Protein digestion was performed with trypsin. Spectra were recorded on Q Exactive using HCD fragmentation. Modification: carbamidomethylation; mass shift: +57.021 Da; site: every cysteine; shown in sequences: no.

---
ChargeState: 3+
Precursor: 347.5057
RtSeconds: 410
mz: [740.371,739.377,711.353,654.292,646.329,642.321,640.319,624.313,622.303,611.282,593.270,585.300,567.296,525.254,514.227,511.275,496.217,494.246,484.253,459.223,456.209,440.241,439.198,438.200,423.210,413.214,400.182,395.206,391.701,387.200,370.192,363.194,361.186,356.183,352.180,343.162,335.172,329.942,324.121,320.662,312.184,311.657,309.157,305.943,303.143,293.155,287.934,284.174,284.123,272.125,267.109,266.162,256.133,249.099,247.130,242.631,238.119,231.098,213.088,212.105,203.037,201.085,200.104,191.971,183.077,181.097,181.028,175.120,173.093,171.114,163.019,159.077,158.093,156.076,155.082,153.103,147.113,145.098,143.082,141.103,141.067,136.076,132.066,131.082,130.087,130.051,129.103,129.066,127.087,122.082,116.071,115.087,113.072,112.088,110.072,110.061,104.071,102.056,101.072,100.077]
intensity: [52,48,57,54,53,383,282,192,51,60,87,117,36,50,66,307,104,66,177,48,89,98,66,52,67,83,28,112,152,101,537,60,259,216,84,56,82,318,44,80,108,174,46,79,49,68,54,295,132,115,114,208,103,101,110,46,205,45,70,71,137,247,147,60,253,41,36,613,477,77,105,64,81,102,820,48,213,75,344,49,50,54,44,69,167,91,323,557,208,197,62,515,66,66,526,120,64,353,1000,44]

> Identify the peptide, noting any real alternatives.
1. EATPGTAEHK [near certain, 99%]

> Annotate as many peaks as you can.
a1 = 102.056 | imm. H = 110.072 | y1-H2O = 129.103 | y1-NH3 = 130.087 | y1 = 147.113 | a2 = 173.093 | b2-H2O = 183.077 | b2 = 201.085 | y4²⁺ = 242.631 | y7³⁺ = 247.130 | y2-H2O = 266.162 | b3-H2O = 284.123 | y2 = 284.174 | y5²⁺ = 293.155 | y7-H2O²⁺ = 361.186 | y7²⁺ = 370.192 | y3-H2O = 395.206 | y3 = 413.214 | b5-H2O = 438.200 | int TAEH = 439.198 | b5 = 456.209 | y4 = 484.253 | y5-H2O = 567.296 | y5 = 585.300 | int PGTAEH = 593.270 | y6-H2O = 624.313 | y6 = 642.321 | y7 = 739.377